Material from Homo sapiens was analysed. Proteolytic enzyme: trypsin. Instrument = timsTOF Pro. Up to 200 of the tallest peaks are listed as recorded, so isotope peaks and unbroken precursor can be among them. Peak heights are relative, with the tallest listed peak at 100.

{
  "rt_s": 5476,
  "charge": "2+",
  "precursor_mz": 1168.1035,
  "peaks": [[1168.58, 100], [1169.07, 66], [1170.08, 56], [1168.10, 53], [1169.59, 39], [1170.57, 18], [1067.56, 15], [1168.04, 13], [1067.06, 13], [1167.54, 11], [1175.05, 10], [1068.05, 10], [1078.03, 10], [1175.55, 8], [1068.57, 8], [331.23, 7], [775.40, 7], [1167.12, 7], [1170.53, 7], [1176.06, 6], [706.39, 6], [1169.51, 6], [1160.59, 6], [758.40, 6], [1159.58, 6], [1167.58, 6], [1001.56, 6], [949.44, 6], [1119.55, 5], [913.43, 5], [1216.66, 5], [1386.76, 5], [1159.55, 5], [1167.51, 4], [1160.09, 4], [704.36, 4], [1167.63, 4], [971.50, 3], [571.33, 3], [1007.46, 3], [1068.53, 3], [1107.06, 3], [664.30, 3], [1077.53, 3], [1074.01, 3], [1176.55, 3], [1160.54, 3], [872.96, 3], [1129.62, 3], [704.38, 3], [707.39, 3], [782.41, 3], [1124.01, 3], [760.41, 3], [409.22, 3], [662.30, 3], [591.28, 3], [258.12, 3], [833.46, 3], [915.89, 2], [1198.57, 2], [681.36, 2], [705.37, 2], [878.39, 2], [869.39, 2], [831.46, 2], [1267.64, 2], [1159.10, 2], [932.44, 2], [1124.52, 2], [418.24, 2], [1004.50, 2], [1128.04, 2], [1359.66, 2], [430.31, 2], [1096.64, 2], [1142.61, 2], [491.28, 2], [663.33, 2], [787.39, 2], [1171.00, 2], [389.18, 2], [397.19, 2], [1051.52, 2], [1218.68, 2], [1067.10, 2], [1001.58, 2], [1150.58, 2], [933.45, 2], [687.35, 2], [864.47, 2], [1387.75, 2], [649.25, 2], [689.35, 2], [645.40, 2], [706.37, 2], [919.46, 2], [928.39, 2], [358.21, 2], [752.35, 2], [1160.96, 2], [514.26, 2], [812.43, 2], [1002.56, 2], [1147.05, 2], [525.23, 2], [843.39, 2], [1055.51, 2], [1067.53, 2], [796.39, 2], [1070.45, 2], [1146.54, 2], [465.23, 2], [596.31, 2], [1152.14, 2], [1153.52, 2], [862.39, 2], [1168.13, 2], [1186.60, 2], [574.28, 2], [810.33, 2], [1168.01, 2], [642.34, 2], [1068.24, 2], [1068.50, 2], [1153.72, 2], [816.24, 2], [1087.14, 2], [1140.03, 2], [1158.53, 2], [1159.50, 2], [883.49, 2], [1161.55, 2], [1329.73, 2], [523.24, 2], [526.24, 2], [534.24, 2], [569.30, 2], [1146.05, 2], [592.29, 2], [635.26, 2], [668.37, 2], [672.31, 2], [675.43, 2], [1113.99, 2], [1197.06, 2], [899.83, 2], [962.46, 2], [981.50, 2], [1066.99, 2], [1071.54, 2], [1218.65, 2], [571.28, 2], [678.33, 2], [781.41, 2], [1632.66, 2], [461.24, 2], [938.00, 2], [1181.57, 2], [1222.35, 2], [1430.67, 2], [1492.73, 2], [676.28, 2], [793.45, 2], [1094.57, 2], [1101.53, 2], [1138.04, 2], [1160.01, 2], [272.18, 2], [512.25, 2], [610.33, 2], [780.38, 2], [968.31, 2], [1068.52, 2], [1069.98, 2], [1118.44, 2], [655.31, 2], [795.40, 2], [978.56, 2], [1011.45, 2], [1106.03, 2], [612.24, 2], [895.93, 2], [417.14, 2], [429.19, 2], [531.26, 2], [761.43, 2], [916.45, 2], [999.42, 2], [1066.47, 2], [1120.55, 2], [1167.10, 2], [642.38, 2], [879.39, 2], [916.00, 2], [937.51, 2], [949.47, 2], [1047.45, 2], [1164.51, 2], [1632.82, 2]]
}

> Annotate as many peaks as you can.
331.23 -> y3 +IAK, 430.31 -> y4 +V, 645.40 -> y6 +NT, 760.41 -> y7 +D, 831.46 -> y8 +A, 1001.56 -> y10 +GL, 1129.62 -> y11 +Q, 1216.66 -> y12 +S, 1329.73 -> y13 +I, 1386.76 -> y14 +G, 872.96 -> y17^2+ +IAC(+71.04), 1067.06 -> y20^2+ +PYQ, 591.28 -> b5, 704.36 -> b6 +I, 775.40 -> b7 +A, 949.44 -> b8 +C(+71.04), 1119.55 -> b10 +GI, 864.47 -> y17-NH3^2+, 687.35 -> b6-NH3, 932.44 -> b8-NH3, 1101.53 -> b10-H2O, 1159.10 -> prec-H2O^2+, 1159.58 -> prec-NH3^2+, 1168.10 -> prec^2+, 389.18 -> internal-PYQ, 592.29 -> b5 M+1, 705.37 -> b6 M+1, 706.37 -> b6 M+2, 933.45 -> b8-NH3 M+1, 1002.56 -> y10 M+1, 1067.56 -> y20^2+ M+1, 1068.05 -> y20^2+ M+2, 1120.55 -> b10 M+1, 1387.75 -> y14 M+1

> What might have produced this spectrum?
  TTPYQIAC(+71.04)GISQGLADNTVIAK (0.99)

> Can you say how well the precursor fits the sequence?
A theoretical m/z of 1168.1017 puts the error at +1.5 ppm.

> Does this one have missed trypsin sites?
No missed cleavages.

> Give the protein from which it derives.
Threonine--tRNA ligase 1, cytoplasmic (TARS1, P26639), residues 100 to 121.